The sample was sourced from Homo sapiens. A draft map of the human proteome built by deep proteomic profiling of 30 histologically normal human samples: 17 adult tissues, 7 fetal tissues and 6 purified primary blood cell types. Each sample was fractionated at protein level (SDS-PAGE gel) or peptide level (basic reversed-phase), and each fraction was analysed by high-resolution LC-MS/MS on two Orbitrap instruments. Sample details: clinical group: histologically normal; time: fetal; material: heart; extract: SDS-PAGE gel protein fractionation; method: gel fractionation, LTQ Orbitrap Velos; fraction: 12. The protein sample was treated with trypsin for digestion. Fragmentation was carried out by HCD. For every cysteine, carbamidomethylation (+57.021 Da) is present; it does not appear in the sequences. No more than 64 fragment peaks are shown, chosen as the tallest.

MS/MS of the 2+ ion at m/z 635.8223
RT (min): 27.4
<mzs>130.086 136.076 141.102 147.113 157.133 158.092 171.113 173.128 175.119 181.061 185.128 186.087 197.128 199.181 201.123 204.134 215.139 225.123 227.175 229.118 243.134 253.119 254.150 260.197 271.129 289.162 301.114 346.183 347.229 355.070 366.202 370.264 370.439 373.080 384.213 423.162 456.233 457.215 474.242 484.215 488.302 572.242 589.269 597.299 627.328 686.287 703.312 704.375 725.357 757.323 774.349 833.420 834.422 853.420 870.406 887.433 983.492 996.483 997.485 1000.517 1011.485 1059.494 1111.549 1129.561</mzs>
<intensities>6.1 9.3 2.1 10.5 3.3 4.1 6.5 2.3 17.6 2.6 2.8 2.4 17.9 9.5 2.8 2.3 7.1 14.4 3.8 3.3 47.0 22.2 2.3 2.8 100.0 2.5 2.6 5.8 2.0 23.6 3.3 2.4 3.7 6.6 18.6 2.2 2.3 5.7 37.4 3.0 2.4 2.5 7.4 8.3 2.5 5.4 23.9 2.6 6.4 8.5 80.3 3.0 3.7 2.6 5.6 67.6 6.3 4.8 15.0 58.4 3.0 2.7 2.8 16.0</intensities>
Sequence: (ac)-VEILANDQGNR - 0.50; alternatively (ac)-VEIIANDQGNR - 0.50
The sequence fits with Ile and with Leu.
Observed mass: 1269.630 Da
Peak identities (best match): 271.129 b2, 774.349 y7, 887.433 y8, 1000.517 y9, 243.134 a2, 474.242 y4, 703.312 y6, 253.119 b2-H2O, 384.213 b3, 175.119 y1, 1129.561 y10, 199.181 int IL-CO, 757.323 y7-NH3, 589.269 y5, 983.492 y9-NH3, 346.183 y3, 457.215 y4-NH3, 870.406 y8-NH3, 686.287 y6-NH3, 158.092 y1-NH3, 227.175 int IL, 366.202 b3-H2O, 157.133 int LA-CO, 185.128 int LA, 1111.549 y10-H2O, 301.114 int AND, 572.242 y5-NH3, 289.162 y2, 186.087 int AN, 456.233 y4-H2O